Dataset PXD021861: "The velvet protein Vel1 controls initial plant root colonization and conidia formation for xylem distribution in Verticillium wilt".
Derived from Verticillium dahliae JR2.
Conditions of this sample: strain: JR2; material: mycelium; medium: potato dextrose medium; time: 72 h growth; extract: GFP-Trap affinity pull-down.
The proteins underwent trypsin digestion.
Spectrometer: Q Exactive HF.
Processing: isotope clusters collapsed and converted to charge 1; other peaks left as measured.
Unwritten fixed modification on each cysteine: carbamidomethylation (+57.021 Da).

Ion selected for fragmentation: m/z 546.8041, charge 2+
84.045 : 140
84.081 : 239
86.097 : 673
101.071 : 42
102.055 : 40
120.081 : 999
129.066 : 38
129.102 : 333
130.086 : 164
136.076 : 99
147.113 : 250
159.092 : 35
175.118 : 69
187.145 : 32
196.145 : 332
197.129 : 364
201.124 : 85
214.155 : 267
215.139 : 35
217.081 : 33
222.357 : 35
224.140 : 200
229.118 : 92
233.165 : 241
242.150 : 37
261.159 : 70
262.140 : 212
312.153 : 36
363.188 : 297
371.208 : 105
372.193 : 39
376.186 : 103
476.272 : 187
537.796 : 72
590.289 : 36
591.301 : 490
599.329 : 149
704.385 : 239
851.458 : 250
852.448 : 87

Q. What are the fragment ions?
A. 147.113 [y_1], 262.140 [y_2], 363.188 [y_3], 476.272 [y_4], 591.301 [y_5], 704.385 [y_6], 851.458 [y_7], 242.150 [b_2], 129.102 [y_1-H2O], 130.086 [y_1-NH3], 224.140 [b_2-H2O], 371.208 [b_3-H2O], 372.193 [b_3-NH3], 101.071 [a_1], 214.155 [a_2], 537.796 [parent-H2O++], 187.145 [int LT-CO], 197.129 [int LT-H2O], 201.124 [int ID-CO], 215.139 [int LT], 217.081 [int TD], 229.118 [int ID], 233.165 [int LF-CO], 261.159 [int LF], 376.186 [int FID], 84.045 [Imm-Q-NH3], 84.081 [Imm-K-NH3], 86.097 [Imm-L/I], 120.081 [Imm-F]

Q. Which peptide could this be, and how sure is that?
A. QLFIDLTDK (highly likely)

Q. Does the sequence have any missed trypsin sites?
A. No.

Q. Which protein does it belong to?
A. Phospho-2-dehydro-3-deoxyheptonate aldolase (BJF96_g4741, A0A2J8FQD2), residues 142 to 150.